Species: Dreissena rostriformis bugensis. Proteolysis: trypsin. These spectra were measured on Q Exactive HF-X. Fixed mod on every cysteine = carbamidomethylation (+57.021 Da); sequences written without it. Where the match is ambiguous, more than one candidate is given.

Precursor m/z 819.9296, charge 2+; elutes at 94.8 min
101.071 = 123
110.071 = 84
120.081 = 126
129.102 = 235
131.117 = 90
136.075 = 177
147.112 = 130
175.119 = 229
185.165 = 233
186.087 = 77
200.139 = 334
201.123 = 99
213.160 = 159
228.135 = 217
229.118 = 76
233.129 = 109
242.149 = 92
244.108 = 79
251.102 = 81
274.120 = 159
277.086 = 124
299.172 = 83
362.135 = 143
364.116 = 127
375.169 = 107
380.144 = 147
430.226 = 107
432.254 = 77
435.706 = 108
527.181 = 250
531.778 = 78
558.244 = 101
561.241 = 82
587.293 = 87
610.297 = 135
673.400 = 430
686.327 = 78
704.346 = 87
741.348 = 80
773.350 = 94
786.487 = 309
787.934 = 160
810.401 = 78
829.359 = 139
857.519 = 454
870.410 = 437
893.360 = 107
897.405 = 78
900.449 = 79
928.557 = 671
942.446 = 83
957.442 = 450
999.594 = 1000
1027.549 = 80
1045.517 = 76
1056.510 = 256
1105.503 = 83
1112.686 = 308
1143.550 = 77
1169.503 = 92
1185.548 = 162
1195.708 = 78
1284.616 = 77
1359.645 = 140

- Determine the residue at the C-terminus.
  The residue is arginine (R).

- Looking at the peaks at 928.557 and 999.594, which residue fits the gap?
  A difference of 71.037 is observed; it matches alanine (A), residue mass 71.037.

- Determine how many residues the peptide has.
  It contains 15 residues.

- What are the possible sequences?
  YSEM(ox)IAAALGALKER
ID confidence: 0.99

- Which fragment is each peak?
  - 175.119: y1 +R
- 432.254: y3 +KE
- 673.400: y6 +GAL
- 786.487: y7 +L
- 857.519: y8 +A
- 928.557: y9 +A
- 999.594: y10 +A
- 1112.686: y11 +I
- 251.102: b2 +YS
- 380.144: b3 +E
- 527.181: b4 +M(ox)
- 1195.708: y12-CH4SO
- 362.135: b3-H2O
- 787.934: precursor-CH4SO++
- 242.149: int(ALG)
- 364.116: int(SEM(ox))
- 136.075: Y immonium
Probable co-eluting peptide: ICTIKPSNMQVEVSPYFSNSR, 3+, precursor 819.73. Ions: b2 274.120, b3 375.169, y5 610.297, y7 870.410, y8 957.442, b9 1045.517, y9 1056.510, y10 1185.548, y11 1284.616